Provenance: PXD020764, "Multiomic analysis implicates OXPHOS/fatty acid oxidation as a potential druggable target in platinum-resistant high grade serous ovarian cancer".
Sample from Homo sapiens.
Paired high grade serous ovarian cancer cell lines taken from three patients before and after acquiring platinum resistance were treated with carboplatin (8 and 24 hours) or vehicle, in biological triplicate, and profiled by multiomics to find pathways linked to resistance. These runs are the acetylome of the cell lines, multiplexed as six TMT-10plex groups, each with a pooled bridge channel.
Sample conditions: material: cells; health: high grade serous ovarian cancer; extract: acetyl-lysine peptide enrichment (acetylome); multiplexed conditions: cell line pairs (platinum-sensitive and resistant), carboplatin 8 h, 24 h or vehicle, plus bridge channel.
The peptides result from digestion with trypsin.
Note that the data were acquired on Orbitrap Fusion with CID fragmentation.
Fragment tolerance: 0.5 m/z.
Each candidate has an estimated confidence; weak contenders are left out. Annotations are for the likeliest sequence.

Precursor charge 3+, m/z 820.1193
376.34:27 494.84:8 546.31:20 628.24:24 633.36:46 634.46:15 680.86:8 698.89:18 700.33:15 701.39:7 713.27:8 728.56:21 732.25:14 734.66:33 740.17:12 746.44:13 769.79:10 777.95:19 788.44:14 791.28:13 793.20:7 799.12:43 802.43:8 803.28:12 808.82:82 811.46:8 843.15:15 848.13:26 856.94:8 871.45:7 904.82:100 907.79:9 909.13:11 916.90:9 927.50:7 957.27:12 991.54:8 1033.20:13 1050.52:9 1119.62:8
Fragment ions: {"376.34": "y1", "546.31": "y2", "633.36": "y3", "746.44": "y4", "991.54": "y7", "700.33": "b4", "927.50": "b7", "698.89": "b12(2+)", "734.66": "b13(2+)", "777.95": "b14(2+)", "856.94": "b16(2+)", "957.27": "b18(2+)", "848.13": "b16-H2O(2+)", "1033.20": "b19-H2O(2+)", "634.46": "y3 iso1", "701.39": "b4 iso1"}
Possible sequences: {"[TMT6plex]-DILELGGPEGDAASGTISK[Acetyl]K[TMT6plex]": 0.90}
Calculated monoisotopic mass: 2457.3368 Da
Bond coverage: 9 of 19
Protein match: DNA methyltransferase 1-associated protein 1 (DMAP1, Q9NPF5)
Neutral mass: 2457.336 Da
Residues whose order the peaks leave open: D1-E4, L5-G7, P8-A12, G15-T16